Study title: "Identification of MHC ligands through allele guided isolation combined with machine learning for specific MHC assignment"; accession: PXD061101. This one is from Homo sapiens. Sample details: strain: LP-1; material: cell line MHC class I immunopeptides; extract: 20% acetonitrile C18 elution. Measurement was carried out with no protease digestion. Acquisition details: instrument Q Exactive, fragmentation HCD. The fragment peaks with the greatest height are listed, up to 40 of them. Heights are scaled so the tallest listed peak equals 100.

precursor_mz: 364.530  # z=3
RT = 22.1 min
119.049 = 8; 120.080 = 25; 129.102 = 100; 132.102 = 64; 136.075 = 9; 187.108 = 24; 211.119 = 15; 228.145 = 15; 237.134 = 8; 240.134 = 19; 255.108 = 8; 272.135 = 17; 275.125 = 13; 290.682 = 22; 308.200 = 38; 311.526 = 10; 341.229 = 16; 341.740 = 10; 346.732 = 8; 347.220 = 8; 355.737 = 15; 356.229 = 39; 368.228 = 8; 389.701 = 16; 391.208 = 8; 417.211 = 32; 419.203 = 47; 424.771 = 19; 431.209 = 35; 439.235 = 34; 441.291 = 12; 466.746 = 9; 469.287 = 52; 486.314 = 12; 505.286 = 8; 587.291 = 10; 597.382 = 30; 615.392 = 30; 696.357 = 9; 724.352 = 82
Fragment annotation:
y1+ +I 132.10
y3+ +HV 368.23
y4+ +H 505.29
b2+ +DR 272.14
b3+ +F 419.20
b5+ +PA 587.29
b6+ +H 724.35
b7++ +H 431.21
b2-NH3+ 255.11
a3+ 391.21
a6+ 696.36
imm(F) 120.08
Plausible peptides:
1) DRFPAHHVI (prob. 99%)
Share of listed intensity explained: 34% | Stretches of unproven order: D1-R2, P4-A5